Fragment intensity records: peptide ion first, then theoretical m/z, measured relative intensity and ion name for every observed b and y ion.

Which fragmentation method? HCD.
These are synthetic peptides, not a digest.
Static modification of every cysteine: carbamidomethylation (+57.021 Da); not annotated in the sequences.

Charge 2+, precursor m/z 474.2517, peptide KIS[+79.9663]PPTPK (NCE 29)
147.113   35 "y1+"
242.186   19 "b2+"
244.166   100 "y2+"
345.213   8 "y3+"
409.185   10 "b3+"
539.319   82 "y5+"
704.338   16 "b6+"
706.317   23 "y6+"
801.391   4 "b7+"
819.401   10 "y7+"

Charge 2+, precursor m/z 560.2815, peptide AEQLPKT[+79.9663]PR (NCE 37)
175.119   15 "y1+"
201.087   22 "b2+"
272.172   100 "y2+"
329.146   43 "b3+"
339.670   6 "y5++"
396.212   1 "y6++"
442.230   4 "b4+"
453.186   3 "y3+"
678.333   32 "y5+"
791.418   4 "y6+"

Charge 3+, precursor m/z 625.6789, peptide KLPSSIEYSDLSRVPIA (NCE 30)
203.139   15 "y2+"
242.186   20 "b2+"
300.192   42 "y3+"
378.219   13 "b7++"
399.260   13 "y4+"
459.750   5 "b8++"
503.266   7 "b9++"
513.303   11 "b5+"
555.361   9 "y5+"
560.780   5 "b10++"
642.393   56 "y6+"
738.888   56 "b13++"
755.430   51 "b7+"
788.422   100 "b14++"
817.425   7 "y15++"
836.949   7 "b15++"
870.504   25 "y8+"
893.491   22 "b16++"
918.493   13 "b8+"
957.536   25 "y9+"
1120.552   20 "b10+"

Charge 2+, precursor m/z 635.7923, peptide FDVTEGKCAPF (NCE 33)
166.086   16 "y1+"
263.103   66 "b2+"
263.139   100 "y2+"
334.176   6 "y3+"
362.171   12 "b3+"
463.219   8 "b4+"
494.207   4 "y4+"
679.323   22 "y6+"
808.366   14 "y7+"
909.413   24 "y8+"
937.408   9 "b8+"
1008.445   22 "b9+"

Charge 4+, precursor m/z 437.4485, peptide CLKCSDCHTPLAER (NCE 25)
175.119   18 "y1+"
188.103   4 "y3++"
274.122   8 "b2+"
281.627   4 "b4++"
293.171   52 "y5++"
304.162   19 "y2+"
343.695   5 "y6++"
354.470   8 "b8+++"
375.199   100 "y3+"
382.657   4 "b6++"
388.153   17 "b9+++"
402.217   3 "b3+"
412.225   9 "y7++"
420.504   2 "b10+++"
449.192   3 "y11+++"
488.283   26 "y4+"
491.891   9 "y12+++"
492.240   10 "y8++"
529.585   5 "y13+++"
531.202   21 "b8++"
549.753   7 "y9++"
562.248   3 "b4+"
581.726   34 "b9++"
585.336   68 "y5+"
593.269   8 "y10++"
630.252   9 "b10++"
673.285   5 "y11++"
686.383   8 "y6+"
686.794   4 "b11++"
764.307   3 "b6+"
823.442   2 "y7+"
924.337   5 "b7+"